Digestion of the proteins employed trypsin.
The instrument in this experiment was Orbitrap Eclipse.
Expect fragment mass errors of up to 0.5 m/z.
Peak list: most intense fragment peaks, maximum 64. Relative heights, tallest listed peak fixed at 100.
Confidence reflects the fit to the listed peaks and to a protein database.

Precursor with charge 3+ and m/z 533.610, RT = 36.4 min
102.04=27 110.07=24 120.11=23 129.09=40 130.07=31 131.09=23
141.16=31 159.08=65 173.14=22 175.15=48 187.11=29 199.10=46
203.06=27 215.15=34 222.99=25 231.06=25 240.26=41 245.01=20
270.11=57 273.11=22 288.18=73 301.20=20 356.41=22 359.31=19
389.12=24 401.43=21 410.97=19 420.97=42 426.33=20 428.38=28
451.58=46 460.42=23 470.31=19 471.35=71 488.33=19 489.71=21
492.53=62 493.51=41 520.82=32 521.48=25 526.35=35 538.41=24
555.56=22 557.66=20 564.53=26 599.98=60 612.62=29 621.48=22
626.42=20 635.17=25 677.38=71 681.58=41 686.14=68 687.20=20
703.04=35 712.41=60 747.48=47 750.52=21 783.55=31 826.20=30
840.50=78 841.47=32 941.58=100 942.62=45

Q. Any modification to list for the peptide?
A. No, there is none to report.

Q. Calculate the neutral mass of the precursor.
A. Subtract 1.00728 from the m/z and multiply the result by 3: 1597.808 Da.

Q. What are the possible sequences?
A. ASEIASVTGAGEHTLR (confident)

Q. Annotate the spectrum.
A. 110.07 [imm H], 159.08 [b2], 175.15 [y1], 288.18 [b3 or y2], 420.97 [y8++], 471.35 [y9++], 520.82 [y10++], 526.35 [y4], 564.53 [y11++], 599.98 [y12++], 712.41 [y6], 783.55 [y7], 840.50 [y8], 841.47 [y8 13C], 941.58 [y9], 942.62 [y9 13C]